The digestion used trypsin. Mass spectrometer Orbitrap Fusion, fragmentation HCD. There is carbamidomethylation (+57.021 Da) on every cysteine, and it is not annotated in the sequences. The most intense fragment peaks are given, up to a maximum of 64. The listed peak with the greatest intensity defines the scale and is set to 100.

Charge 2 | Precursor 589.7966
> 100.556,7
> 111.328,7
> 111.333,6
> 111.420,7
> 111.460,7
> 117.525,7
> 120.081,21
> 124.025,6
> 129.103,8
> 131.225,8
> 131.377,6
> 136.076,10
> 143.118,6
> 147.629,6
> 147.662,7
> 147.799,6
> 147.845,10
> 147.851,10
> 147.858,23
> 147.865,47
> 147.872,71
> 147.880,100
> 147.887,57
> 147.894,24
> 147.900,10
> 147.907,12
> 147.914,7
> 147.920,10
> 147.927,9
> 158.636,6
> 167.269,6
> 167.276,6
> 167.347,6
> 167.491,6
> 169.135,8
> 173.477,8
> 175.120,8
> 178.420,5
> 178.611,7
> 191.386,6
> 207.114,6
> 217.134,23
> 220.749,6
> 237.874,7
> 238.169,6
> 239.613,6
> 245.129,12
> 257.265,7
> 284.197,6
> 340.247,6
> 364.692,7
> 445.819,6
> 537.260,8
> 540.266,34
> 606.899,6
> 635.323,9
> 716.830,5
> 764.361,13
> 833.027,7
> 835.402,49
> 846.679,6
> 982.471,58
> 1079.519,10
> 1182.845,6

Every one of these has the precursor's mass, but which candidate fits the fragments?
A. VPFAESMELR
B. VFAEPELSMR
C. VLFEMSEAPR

The peptide is VPFAESMELR (A).

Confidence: 0.99
Peak annotations: [(175.120, "y(1)"), (635.323, "y(5)"), (764.361, "y(6)"), (835.402, "y(7)"), (982.471, "y(8)"), (1079.519, "y(9)"), (540.266, "y(9)++"), (169.135, "a(2)"), (120.081, "immonium F")]